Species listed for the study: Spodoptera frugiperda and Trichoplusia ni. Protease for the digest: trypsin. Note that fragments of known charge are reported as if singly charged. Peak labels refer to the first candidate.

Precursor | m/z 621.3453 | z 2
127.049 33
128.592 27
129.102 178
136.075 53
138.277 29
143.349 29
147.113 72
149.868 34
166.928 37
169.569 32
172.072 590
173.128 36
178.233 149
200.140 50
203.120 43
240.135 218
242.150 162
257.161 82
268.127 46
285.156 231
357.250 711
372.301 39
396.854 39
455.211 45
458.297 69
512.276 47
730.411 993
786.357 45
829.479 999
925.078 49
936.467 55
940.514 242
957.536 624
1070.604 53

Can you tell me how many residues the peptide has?
Residue count: 12.

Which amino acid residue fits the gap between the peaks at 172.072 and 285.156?
The residue matching the gap of 113.084 is leucine or isoleucine (L/I), residue mass 113.084.

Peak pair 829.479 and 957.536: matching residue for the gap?
The distance between the peaks is 128.057, which fits the residue mass of glutamine (Q), 128.059.

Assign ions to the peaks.
147.113 [y1 +K], 357.250 [y3 +PL], 458.297 [y4 +T], 730.411 [y7 +SNA], 829.479 [y8 +V], 957.536 [y9 +Q], 172.072 [b2 +GN], 285.156 [b3 +I], 129.102 [y1-H2O], 940.514 [y9-NH3], 268.127 [b3-NH3], 257.161 [a3], 242.150 [internal IQ]

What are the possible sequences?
{"GNIQVSNATPLK": 0.99}